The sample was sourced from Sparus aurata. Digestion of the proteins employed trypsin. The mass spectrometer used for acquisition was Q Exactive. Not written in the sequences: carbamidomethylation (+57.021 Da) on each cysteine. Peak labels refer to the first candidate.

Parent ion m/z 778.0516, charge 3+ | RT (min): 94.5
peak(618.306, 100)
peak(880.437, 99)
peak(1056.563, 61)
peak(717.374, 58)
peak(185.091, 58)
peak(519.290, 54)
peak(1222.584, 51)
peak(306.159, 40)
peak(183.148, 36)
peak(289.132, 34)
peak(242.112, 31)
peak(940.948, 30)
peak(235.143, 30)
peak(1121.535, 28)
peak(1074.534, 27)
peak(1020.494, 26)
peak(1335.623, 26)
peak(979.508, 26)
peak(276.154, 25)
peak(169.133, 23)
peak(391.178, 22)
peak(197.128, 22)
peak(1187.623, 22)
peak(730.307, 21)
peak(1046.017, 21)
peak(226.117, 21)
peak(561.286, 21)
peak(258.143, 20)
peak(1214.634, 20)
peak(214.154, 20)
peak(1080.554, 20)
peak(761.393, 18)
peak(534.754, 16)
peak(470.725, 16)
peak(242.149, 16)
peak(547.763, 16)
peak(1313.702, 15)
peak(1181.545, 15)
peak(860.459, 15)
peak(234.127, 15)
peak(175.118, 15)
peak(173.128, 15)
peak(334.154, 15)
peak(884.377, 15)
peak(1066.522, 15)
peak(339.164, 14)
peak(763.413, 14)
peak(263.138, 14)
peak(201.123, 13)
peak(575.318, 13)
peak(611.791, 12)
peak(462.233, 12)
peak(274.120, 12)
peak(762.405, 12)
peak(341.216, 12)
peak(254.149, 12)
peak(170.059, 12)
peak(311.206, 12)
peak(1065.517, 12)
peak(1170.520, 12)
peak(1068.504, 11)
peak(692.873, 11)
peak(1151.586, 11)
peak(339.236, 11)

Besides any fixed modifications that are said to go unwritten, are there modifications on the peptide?
Yes, the peptide has acetylation on the N-terminus.

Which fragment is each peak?
y2 at 276.154 | y3 at 391.178 | y5 at 561.286 | y6 at 618.306 | y7 at 717.374 | y8 at 880.437 | y9 at 979.508 | y10 at 1080.554 | y11 at 1151.586 | y17++ at 940.948 | y19++ at 1046.017 | y20++ at 1074.534 | b2 at 185.091 | b3 at 242.112 | b4 at 339.164 | b10 at 1066.522 | b11 at 1181.545 | y2-H2O at 258.143 | y20-H2O++ at 1065.517 | b13-H2O at 1335.623 | int. IS-CO at 173.128 | int. IS at 201.123 | int. AGP at 226.117 | int. VY-CO at 235.143 | int. VY at 263.138

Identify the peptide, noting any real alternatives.
1. (ac)-AAGPISERNQDATVYVGGLDEK - almost certain
Apparently also in the isolation window: WFTTCVNQPQFK/2 at m/z 778.37, with b2 at 334.154 | y4 at 519.290 | y6 at 761.393 | y7 at 860.459 | y8 at 1020.494 | y9 at 1121.535 | y10 at 1222.584